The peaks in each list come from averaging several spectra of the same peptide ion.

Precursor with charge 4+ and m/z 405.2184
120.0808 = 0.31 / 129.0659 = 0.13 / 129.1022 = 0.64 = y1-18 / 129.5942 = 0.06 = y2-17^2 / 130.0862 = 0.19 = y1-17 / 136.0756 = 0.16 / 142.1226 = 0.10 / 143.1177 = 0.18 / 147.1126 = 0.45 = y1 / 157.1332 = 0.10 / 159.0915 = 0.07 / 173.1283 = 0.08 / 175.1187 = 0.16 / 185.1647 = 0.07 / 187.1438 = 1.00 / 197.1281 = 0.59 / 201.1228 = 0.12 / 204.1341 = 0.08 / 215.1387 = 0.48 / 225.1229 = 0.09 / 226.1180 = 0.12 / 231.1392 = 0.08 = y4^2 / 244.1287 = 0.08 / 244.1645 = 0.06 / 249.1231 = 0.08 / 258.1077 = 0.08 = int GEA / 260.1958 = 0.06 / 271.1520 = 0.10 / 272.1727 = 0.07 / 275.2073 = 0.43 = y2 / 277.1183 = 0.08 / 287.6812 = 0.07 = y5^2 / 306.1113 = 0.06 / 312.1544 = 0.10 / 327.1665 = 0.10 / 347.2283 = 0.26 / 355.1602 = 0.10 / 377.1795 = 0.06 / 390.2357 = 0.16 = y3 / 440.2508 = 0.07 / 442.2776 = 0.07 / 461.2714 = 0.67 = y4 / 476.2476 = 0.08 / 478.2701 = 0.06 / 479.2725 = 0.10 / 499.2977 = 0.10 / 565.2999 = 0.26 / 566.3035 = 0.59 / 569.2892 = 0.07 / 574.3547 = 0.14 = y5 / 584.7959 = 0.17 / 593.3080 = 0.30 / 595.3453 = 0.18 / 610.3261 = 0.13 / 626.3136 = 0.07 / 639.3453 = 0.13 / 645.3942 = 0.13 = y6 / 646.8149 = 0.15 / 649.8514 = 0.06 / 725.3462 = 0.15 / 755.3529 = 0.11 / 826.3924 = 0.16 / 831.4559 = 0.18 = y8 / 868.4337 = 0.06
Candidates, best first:
1) IT[Acetyl]LNM[Oxidation]GVGEAIADKK 0.99
Chemical formula: C69H120N18O24S
Intensity explained: 29%
Bond coverage: 7 of 14

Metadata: Taxon: Escherichia coli. MS/MS fragmentation: HCD.